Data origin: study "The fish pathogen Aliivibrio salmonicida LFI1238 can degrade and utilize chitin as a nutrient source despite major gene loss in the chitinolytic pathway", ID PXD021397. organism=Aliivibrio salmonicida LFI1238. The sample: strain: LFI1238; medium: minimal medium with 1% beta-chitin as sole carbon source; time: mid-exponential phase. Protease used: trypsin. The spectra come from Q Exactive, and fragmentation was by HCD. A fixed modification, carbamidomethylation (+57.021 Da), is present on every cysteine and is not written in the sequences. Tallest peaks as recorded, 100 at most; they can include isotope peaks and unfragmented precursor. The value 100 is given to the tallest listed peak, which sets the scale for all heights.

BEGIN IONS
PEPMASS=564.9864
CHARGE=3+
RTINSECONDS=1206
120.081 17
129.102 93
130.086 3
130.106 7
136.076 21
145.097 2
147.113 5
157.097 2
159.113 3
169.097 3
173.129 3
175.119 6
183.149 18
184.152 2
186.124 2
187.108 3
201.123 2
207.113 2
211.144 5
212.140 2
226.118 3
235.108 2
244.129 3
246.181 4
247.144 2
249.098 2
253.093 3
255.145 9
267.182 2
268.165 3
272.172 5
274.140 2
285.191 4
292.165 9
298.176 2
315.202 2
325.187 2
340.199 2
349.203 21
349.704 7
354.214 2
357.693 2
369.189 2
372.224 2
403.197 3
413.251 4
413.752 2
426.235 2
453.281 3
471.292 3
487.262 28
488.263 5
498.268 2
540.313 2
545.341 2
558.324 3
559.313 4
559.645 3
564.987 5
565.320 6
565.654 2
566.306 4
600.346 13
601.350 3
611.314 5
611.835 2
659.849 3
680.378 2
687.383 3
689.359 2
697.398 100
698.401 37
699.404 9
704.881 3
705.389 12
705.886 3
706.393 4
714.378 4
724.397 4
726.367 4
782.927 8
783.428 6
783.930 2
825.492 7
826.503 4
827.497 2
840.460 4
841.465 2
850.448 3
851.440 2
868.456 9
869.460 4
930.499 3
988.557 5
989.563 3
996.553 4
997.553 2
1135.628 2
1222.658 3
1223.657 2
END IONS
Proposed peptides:
1. KGVSVSFYKPISQPR (confidence 0.99)
Elemental formula: C78H125N21O21; Theoretical neutral mass: 1691.9359 Da; Matched intensity: 89%; From protein: Phosphate acetyltransferase (pta, B6EI60); Residues: 30-44; Measured neutral mass: 1691.937 Da
Assigned peaks: 175.119 is y1+, 272.172 is y2+, 487.262 is y4+, 600.346 is y5+, 697.398 is y6+, 349.203 is y6++, 825.492 is y7+, 413.251 is y7++, 988.557 is y8+, 1135.628 is y9+, 1222.658 is y10+, 611.835 is y10++, 704.881 is y12++, 782.927 is y14++, 186.124 is b2+, 285.191 is b3+, 372.224 is b4+, 471.292 is b5+, 558.324 is b6+, 705.389 is b7+, 868.456 is b8+, 996.553 is b9+, 255.145 is y2-NH3+, 292.165 is y5-NH3++, 680.378 is y6-NH3+, 340.199 is y6-H2O++, 169.097 is b2-NH3+, 267.182 is b3-H2O+, 268.165 is b3-NH3+, 354.214 is b4-H2O+, 453.281 is b5-H2O+, 540.313 is b6-H2O+, 687.383 is b7-H2O+, 850.448 is b8-H2O+, 840.460 is a8+, 559.313 is parent-NH3+++, 564.987 is parent+++, 129.102 is internal GV-CO, 157.097 is internal GV, 159.113 is internal VS-CO, 173.129 is internal IS-CO, 183.149 is internal PI-CO, 187.108 is internal VS, 201.123 is internal IS, 207.113 is internal SF-CO, 211.144 is internal PI, 226.118 is internal QP, 235.108 is internal SF, 244.129 is internal GVS, 274.140 is internal SVS, 298.176 is internal PIS, 426.235 is internal PISQ, 120.081 is imm. F, 136.076 is imm. Y, 130.106 is internal GV-CO isotope, 184.152 is internal PI-CO isotope, 349.704 is y6++ isotope, 413.752 is y7++ isotope, 488.263 is y4+ isotope, 559.645 is parent-NH3+++ isotope, 565.320 is parent+++ isotope, 565.654 is parent+++ 2nd isotope, 601.350 is y5+ isotope, 698.401 is y6+ isotope, 699.404 is y6+ 2nd isotope, 706.393 is b7+ isotope, 783.428 is y14++ isotope, 783.930 is y14++ 2nd isotope, 826.503 is y7+ isotope, 841.465 is a8+ isotope, 869.460 is b8+ isotope, 989.563 is y8+ isotope, 997.553 is b9+ isotope, 1223.657 is y10+ isotope